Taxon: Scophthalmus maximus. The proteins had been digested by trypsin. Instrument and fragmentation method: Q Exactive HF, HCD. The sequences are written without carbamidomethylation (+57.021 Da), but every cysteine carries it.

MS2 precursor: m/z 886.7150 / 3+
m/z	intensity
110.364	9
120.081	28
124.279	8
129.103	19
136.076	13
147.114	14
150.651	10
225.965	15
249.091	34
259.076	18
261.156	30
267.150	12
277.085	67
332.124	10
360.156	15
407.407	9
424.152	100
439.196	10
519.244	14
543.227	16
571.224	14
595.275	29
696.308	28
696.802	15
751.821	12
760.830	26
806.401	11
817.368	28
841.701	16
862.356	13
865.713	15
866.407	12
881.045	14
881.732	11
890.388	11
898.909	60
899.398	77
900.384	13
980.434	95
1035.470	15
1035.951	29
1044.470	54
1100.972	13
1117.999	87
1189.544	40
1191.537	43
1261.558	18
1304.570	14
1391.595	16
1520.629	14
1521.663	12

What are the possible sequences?
M[Oxidation]EFFQYYIESN[Deamidated]GSRPSADEENK
Estimated probability: 0.99

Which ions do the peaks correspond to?
424.15 (b3); 980.43 (y17²⁺); 1118.00 (y19²⁺); 277.09 (b2); 898.91 (y16²⁺); 1044.47 (y18²⁺); 1191.54 (y20²⁺); 1189.54 (y11); 249.09 (a2); 261.16 (y2); 1035.95 (y18-NH3²⁺); 595.28 (y11²⁺); 817.37 (y15²⁺); 696.31 (y13²⁺); 120.08 (F immonium); 760.83 (y14²⁺); 129.10 (y1-H2O); 259.08 (b2-H2O); 1391.60 (y13); 543.23 (a4); 1035.47 (y18-H2O²⁺); 360.16 (b3-CH4SO); 147.11 (y1); 881.05 (prec-NH3³⁺); 1520.63 (y14); 1304.57 (y12); 571.22 (b4); 519.24 (y4); 862.36 (b6); 136.08 (Y immonium); 751.82 (y14-H2O²⁺); 890.39 (y16-NH3²⁺); 439.20 (int(FQY))

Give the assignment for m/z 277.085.
That peak, m/z 277.085, is b2: the first 2 residues (ME), charge 1+.

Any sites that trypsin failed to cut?
No, none.

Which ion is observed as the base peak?
The signal at m/z 424.152 corresponds to b3, namely the first 3 residues (MEF), charge 1+.